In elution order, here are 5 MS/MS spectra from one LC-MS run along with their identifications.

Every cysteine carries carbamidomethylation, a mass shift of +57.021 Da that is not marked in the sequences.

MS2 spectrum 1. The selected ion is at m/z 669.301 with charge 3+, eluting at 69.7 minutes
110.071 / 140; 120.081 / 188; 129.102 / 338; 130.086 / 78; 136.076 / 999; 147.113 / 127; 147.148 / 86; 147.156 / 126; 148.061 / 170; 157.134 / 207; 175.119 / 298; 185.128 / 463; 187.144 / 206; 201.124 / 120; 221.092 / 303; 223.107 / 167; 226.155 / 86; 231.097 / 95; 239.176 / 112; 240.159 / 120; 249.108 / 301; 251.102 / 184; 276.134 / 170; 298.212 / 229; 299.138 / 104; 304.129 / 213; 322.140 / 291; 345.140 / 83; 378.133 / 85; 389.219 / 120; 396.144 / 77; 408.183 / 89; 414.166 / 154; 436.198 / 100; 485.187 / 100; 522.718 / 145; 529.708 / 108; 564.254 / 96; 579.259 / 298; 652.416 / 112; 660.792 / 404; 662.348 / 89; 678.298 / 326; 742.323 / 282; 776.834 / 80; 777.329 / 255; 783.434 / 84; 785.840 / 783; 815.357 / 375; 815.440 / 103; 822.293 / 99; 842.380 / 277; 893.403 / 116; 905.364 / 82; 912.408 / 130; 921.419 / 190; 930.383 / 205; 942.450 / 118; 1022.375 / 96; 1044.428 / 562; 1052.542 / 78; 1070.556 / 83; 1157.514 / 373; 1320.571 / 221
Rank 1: YGTLSYYLNDHNQTCR with an M+1 precursor
Reliability: high, 99%
Modifications: only the fixed ones
Backbone bonds with an ion: 14 of 15
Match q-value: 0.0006
Residues whose order the peaks leave open: T14-C15
Labelled peaks:
110.071 / 140 = imm H; 120.081 / 188 = none; 129.102 / 338 = none; 130.086 / 78 = none; 136.076 / 999 = imm Y; 147.113 / 127 = none; 147.148 / 86 = none; 147.156 / 126 = none; 148.061 / 170 = none; 157.134 / 207 = none; 175.119 / 298 = y(1); 185.128 / 463 = none; 187.144 / 206 = none; 201.124 / 120 = int(LS); 221.092 / 303 = b(2); 223.107 / 167 = int(SY-28); 226.155 / 86 = none; 231.097 / 95 = none; 239.176 / 112 = none; 240.159 / 120 = none; 249.108 / 301 = none; 251.102 / 184 = int(SY); 276.134 / 170 = none; 298.212 / 229 = none; 299.138 / 104 = none; 304.129 / 213 = b(3)-18; 322.140 / 291 = b(3); 345.140 / 83 = none; 378.133 / 85 = none; 389.219 / 120 = none; 396.144 / 77 = none; 408.183 / 89 = y(6)^2; 414.166 / 154 = int(SYY); 436.198 / 100 = y(3); 485.187 / 100 = none; 522.718 / 145 = y(8)^2; 529.708 / 108 = none; 564.254 / 96 = y(4); 579.259 / 298 = y(9)^2; 652.416 / 112 = none; 660.792 / 404 = y(10)^2; 662.348 / 89 = none; 678.298 / 326 = y(5); 742.323 / 282 = y(11)^2; 776.834 / 80 = b(13)-17^2; 777.329 / 255 = y(12)-17^2; 783.434 / 84 = none; 785.840 / 783 = y(12)^2; 815.357 / 375 = y(6); 815.440 / 103 = none; 822.293 / 99 = none; 842.380 / 277 = y(13)^2; 893.403 / 116 = none; 905.364 / 82 = none; 912.408 / 130 = y(15)-18^2; 921.419 / 190 = y(15)^2; 930.383 / 205 = y(7); 942.450 / 118 = none; 1022.375 / 96 = none; 1044.428 / 562 = y(8); 1052.542 / 78 = none; 1070.556 / 83 = none; 1157.514 / 373 = y(9); 1320.571 / 221 = y(10)

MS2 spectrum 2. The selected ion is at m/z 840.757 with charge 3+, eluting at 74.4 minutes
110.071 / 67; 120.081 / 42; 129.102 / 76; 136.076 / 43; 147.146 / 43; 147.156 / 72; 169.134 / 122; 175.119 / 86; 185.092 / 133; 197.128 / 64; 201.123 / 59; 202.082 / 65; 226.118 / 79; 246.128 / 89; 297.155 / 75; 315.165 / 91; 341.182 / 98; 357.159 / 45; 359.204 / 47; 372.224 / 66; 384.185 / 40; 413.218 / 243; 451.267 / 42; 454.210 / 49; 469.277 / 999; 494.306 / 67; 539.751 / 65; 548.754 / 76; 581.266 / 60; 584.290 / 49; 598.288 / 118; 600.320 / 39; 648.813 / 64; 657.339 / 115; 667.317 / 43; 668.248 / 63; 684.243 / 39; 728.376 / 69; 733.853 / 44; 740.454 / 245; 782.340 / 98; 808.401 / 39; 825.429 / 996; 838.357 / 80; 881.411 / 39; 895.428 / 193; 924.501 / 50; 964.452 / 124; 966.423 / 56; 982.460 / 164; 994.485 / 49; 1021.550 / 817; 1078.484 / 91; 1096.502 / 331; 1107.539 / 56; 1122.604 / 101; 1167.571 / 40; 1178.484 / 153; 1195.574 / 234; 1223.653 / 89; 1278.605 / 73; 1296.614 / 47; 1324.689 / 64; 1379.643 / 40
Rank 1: NSISQHDLSNVTTTPVPAGMPPQK with an M+1 precursor
Reliability: high, 99%
Modifications: none
Backbone bonds with an ion: 18 of 23
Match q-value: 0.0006
Residues whose order the peaks leave open: N1-S2, S4-H6, P22-K24
Labelled peaks:
110.071 / 67 = imm H; 120.081 / 42 = none; 129.102 / 76 = y(1)-18; 136.076 / 43 = none; 147.146 / 43 = none; 147.156 / 72 = none; 169.134 / 122 = int(PV-28); 175.119 / 86 = none; 185.092 / 133 = none; 197.128 / 64 = int(PV); 201.123 / 59 = int(SI); 202.082 / 65 = b(2); 226.118 / 79 = int(PQ); 246.128 / 89 = none; 297.155 / 75 = b(3)-18; 315.165 / 91 = b(3); 341.182 / 98 = none; 357.159 / 45 = int(PAGM); 359.204 / 47 = none; 372.224 / 66 = y(3); 384.185 / 40 = b(4)-18; 413.218 / 243 = y(8)^2; 451.267 / 42 = y(4)-18; 454.210 / 49 = int(MPPQ); 469.277 / 999 = y(4); 494.306 / 67 = none; 539.751 / 65 = b(10)-18^2; 548.754 / 76 = b(10)^2; 581.266 / 60 = none; 584.290 / 49 = none; 598.288 / 118 = b(11)^2; 600.320 / 39 = y(5); 648.813 / 64 = b(12)^2; 657.339 / 115 = y(6); 667.317 / 43 = b(6); 668.248 / 63 = none; 684.243 / 39 = none; 728.376 / 69 = y(7); 733.853 / 44 = none; 740.454 / 245 = none; 782.340 / 98 = b(7); 808.401 / 39 = y(8)-17; 825.429 / 996 = y(8); 838.357 / 80 = none; 881.411 / 39 = none; 895.428 / 193 = b(8); 924.501 / 50 = y(9); 964.452 / 124 = b(9)-18; 966.423 / 56 = none; 982.460 / 164 = b(9); 994.485 / 49 = none; 1021.550 / 817 = y(10); 1078.484 / 91 = b(10)-18; 1096.502 / 331 = b(10); 1107.539 / 56 = none; 1122.604 / 101 = y(11); 1167.571 / 40 = a(11); 1178.484 / 153 = none; 1195.574 / 234 = b(11); 1223.653 / 89 = y(12); 1278.605 / 73 = b(12)-18; 1296.614 / 47 = b(12); 1324.689 / 64 = y(13); 1379.643 / 40 = b(13)-18

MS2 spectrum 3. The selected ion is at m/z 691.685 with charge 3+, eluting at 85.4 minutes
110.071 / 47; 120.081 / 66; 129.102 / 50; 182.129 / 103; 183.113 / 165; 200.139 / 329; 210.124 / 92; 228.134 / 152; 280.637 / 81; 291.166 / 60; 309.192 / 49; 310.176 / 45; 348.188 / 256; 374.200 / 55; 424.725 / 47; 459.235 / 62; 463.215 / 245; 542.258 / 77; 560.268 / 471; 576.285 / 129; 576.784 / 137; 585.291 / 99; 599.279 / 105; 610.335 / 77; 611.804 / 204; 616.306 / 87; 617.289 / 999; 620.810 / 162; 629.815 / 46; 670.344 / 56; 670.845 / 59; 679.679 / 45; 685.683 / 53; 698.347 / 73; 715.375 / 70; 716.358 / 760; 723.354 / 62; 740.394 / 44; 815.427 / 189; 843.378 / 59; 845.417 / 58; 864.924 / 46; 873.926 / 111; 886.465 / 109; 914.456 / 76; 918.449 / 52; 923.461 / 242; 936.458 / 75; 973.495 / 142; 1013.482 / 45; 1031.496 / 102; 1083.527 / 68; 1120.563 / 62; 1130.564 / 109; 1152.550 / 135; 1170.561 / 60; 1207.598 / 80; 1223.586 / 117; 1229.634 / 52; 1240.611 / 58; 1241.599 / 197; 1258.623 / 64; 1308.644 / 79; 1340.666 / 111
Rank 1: QVVGPFHTSFSAVVGPN(deam)GSGK
Reliability: high, 99%
Modifications: deamidation on N17
Backbone bonds with an ion: 16 of 20
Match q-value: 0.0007
Residues whose order the peaks leave open: Q1-V2, P5-F6, S19-K21
Labelled peaks:
110.071 / 47 = imm H; 120.081 / 66 = imm F; 129.102 / 50 = y(1)-18; 182.129 / 103 = none; 183.113 / 165 = none; 200.139 / 329 = a(2); 210.124 / 92 = b(2)-18; 228.134 / 152 = b(2); 280.637 / 81 = y(6)^2; 291.166 / 60 = y(3); 309.192 / 49 = b(3)-18; 310.176 / 45 = b(3)-17; 348.188 / 256 = y(4); 374.200 / 55 = b(7)-18^2; 424.725 / 47 = b(8)-18^2; 459.235 / 62 = none; 463.215 / 245 = y(5); 542.258 / 77 = y(6)-18; 560.268 / 471 = y(6); 576.285 / 129 = none; 576.784 / 137 = none; 585.291 / 99 = b(11)-18^2; 599.279 / 105 = y(7)-18; 610.335 / 77 = b(6)-18; 611.804 / 204 = none; 616.306 / 87 = none; 617.289 / 999 = y(7); 620.810 / 162 = b(12)-18^2; 629.815 / 46 = b(12)^2; 670.344 / 56 = b(13)-18^2; 670.845 / 59 = b(13)-18^2+i; 679.679 / 45 = none; 685.683 / 53 = p-18^3; 698.347 / 73 = y(8)-18; 715.375 / 70 = none; 716.358 / 760 = y(8); 723.354 / 62 = y(15)^2; 740.394 / 44 = none; 815.427 / 189 = y(9); 843.378 / 59 = none; 845.417 / 58 = y(17)^2; 864.924 / 46 = y(18)-18^2; 873.926 / 111 = y(18)^2; 886.465 / 109 = y(10); 914.456 / 76 = y(19)-18^2; 918.449 / 52 = none; 923.461 / 242 = y(19)^2; 936.458 / 75 = b(9)-17; 973.495 / 142 = y(11); 1013.482 / 45 = none; 1031.496 / 102 = none; 1083.527 / 68 = b(10)-17; 1120.563 / 62 = y(12); 1130.564 / 109 = none; 1152.550 / 135 = none; 1170.561 / 60 = b(11)-17; 1207.598 / 80 = y(13); 1223.586 / 117 = none; 1229.634 / 52 = none; 1240.611 / 58 = b(12)-18; 1241.599 / 197 = b(12)-17; 1258.623 / 64 = b(12); 1308.644 / 79 = y(14); 1340.666 / 111 = b(13)-17

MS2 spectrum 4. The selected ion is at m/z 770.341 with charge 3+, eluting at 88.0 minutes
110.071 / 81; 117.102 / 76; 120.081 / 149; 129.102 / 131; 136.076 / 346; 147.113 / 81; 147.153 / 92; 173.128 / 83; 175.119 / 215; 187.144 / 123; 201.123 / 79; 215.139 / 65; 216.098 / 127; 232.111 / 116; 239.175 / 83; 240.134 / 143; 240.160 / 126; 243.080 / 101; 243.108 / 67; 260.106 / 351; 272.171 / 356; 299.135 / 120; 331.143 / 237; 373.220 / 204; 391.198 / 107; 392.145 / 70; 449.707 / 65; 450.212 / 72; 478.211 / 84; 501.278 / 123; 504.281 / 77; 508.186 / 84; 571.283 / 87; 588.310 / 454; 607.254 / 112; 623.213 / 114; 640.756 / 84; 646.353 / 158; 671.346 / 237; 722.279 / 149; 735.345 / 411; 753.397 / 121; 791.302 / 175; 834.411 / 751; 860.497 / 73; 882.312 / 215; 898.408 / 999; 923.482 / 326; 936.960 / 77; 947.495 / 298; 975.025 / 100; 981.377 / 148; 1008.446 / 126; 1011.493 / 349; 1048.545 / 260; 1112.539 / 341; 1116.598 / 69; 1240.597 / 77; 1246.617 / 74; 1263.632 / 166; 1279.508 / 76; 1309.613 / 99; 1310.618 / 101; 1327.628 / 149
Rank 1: VCAFEDCVSQTLYM(ox)SQTPR with an M+1 precursor
Reliability: high, 99%
Modifications: oxidation on M14
Backbone bonds with an ion: 17 of 18
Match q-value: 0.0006
Residues whose order the peaks leave open: V1-C2
Labelled peaks:
110.071 / 81 = none; 117.102 / 76 = none; 120.081 / 149 = imm F; 129.102 / 131 = none; 136.076 / 346 = imm Y; 147.113 / 81 = none; 147.153 / 92 = none; 173.128 / 83 = none; 175.119 / 215 = y(1); 187.144 / 123 = int(TL-28); 201.123 / 79 = none; 215.139 / 65 = int(TL); 216.098 / 127 = int(SQ); 232.111 / 116 = a(2); 239.175 / 83 = none; 240.134 / 143 = none; 240.160 / 126 = none; 243.080 / 101 = none; 243.108 / 67 = none; 260.106 / 351 = b(2); 272.171 / 356 = y(2); 299.135 / 120 = none; 331.143 / 237 = b(3); 373.220 / 204 = y(3); 391.198 / 107 = none; 392.145 / 70 = int(FED); 449.707 / 65 = y(7)^2; 450.212 / 72 = y(7)^2+i; 478.211 / 84 = b(4); 501.278 / 123 = y(4); 504.281 / 77 = none; 508.186 / 84 = int(CAFE); 571.283 / 87 = y(5)-17; 588.310 / 454 = y(5); 607.254 / 112 = b(5); 623.213 / 114 = none; 640.756 / 84 = none; 646.353 / 158 = none; 671.346 / 237 = y(6)-64; 722.279 / 149 = b(6); 735.345 / 411 = y(6); 753.397 / 121 = none; 791.302 / 175 = none; 834.411 / 751 = y(7)-64; 860.497 / 73 = none; 882.312 / 215 = b(7); 898.408 / 999 = y(7); 923.482 / 326 = none; 936.960 / 77 = none; 947.495 / 298 = y(8)-64; 975.025 / 100 = none; 981.377 / 148 = b(8); 1008.446 / 126 = none; 1011.493 / 349 = y(8); 1048.545 / 260 = y(9)-64; 1112.539 / 341 = y(9); 1116.598 / 69 = none; 1240.597 / 77 = y(10); 1246.617 / 74 = none; 1263.632 / 166 = y(11)-64; 1279.508 / 76 = b(11)-18; 1309.613 / 99 = y(11)-18; 1310.618 / 101 = y(11)-18+i; 1327.628 / 149 = y(11)

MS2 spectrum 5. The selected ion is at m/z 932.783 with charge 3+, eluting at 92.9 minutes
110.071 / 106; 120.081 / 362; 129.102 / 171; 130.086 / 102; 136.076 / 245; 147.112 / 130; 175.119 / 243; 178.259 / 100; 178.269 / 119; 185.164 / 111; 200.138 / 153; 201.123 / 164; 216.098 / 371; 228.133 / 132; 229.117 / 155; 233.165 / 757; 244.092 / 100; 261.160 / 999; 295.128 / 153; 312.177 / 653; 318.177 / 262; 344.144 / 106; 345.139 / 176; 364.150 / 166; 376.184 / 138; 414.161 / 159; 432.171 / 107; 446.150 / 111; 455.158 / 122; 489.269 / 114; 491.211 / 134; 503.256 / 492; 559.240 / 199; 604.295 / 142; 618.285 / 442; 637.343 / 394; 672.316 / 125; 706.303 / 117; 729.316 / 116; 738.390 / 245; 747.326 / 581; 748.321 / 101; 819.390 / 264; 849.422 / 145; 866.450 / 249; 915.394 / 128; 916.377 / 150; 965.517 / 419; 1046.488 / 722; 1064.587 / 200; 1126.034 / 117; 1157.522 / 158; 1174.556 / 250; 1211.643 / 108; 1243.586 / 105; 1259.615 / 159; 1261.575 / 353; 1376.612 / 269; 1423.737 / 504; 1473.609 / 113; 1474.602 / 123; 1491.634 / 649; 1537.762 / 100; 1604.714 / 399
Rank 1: TNESIASYQTYNPDFVVQTPLDHR with an M+1 precursor
Reliability: high, 99%
Modifications: none
Backbone bonds with an ion: 14 of 23
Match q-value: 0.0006
Residues whose order the peaks leave open: T1-N2, A6-Y11, P13-D14, P20-D22
Labelled peaks:
110.071 / 106 = imm H; 120.081 / 362 = imm F; 129.102 / 171 = none; 130.086 / 102 = none; 136.076 / 245 = imm Y; 147.112 / 130 = none; 175.119 / 243 = y(1); 178.259 / 100 = none; 178.269 / 119 = none; 185.164 / 111 = none; 200.138 / 153 = none; 201.123 / 164 = none; 216.098 / 371 = b(2); 228.133 / 132 = none; 229.117 / 155 = none; 233.165 / 757 = none; 244.092 / 100 = none; 261.160 / 999 = none; 295.128 / 153 = none; 312.177 / 653 = y(2); 318.177 / 262 = none; 344.144 / 106 = none; 345.139 / 176 = b(3); 364.150 / 166 = none; 376.184 / 138 = none; 414.161 / 159 = b(4)-18; 432.171 / 107 = b(4); 446.150 / 111 = none; 455.158 / 122 = none; 489.269 / 114 = none; 491.211 / 134 = none; 503.256 / 492 = none; 559.240 / 199 = none; 604.295 / 142 = none; 618.285 / 442 = none; 637.343 / 394 = y(5); 672.316 / 125 = none; 706.303 / 117 = none; 729.316 / 116 = none; 738.390 / 245 = y(6); 747.326 / 581 = none; 748.321 / 101 = none; 819.390 / 264 = none; 849.422 / 145 = y(7)-17; 866.450 / 249 = y(7); 915.394 / 128 = none; 916.377 / 150 = none; 965.517 / 419 = y(8); 1046.488 / 722 = none; 1064.587 / 200 = y(9); 1126.034 / 117 = y(19)^2; 1157.522 / 158 = none; 1174.556 / 250 = none; 1211.643 / 108 = y(10); 1243.586 / 105 = none; 1259.615 / 159 = none; 1261.575 / 353 = none; 1376.612 / 269 = none; 1423.737 / 504 = y(12); 1473.609 / 113 = none; 1474.602 / 123 = none; 1491.634 / 649 = none; 1537.762 / 100 = y(13); 1604.714 / 399 = none

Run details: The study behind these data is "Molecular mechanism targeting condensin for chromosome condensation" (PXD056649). Organism of origin: Saccharomyces cerevisiae. Experimental condition: material: recombinant full-length Sgo1 with condensin holo-complex; treatment: BS3 crosslinking; extract: gel band, GluC then trypsin digest. The peptides result from digestion with trypsin. Mass spectrometer: Orbitrap Fusion Lumos.